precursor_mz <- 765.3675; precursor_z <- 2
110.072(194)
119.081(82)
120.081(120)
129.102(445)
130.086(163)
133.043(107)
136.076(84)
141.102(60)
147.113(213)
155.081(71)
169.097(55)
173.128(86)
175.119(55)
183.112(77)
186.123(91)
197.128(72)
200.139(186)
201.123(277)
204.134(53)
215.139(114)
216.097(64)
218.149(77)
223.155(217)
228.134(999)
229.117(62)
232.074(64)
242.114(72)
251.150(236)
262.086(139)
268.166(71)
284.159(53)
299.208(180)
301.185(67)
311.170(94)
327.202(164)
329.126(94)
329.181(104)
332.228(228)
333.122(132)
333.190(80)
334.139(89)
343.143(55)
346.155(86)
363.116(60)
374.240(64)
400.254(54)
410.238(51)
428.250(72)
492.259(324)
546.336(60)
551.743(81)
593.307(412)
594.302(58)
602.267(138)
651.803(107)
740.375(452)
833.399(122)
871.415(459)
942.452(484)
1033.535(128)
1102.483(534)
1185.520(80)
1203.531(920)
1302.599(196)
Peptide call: GGIVTC(cam)AMFTC(cam)K(cam)K, leaning
Peak identities:
m/z 120.081: immonium F
m/z 129.102: y1-H2O
m/z 130.086: y1-NH3
m/z 133.043: immonium C(cam)
m/z 147.113: y1
m/z 173.128: internal VT-CO
m/z 183.112: internal VT-H2O
m/z 200.139: a3
m/z 201.123: internal VT
m/z 228.134: b3
m/z 232.074: internal C(cam)A
m/z 262.086: internal TC(cam)
m/z 299.208: a4
m/z 327.202: b4
m/z 332.228: y2
m/z 333.122: internal TC(cam)A
m/z 346.155: internal C(cam)K(cam)
m/z 363.116: internal C(cam)AM
m/z 400.254: a5
m/z 410.238: b5-H2O
m/z 428.250: b5
m/z 492.259: y3
m/z 551.743: y8(2+)
m/z 593.307: y4
m/z 602.267: y9(2+)
m/z 651.803: y10(2+)
m/z 740.375: y5
m/z 871.415: y6
m/z 942.452: y7
m/z 1102.483: y8
m/z 1185.520: y9-H2O
m/z 1203.531: y9
m/z 1302.599: y10

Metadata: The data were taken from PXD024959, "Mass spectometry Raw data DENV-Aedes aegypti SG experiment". The study covers Aedes aegypti and Dengue virus. The peptides come from proteins digested with trypsin.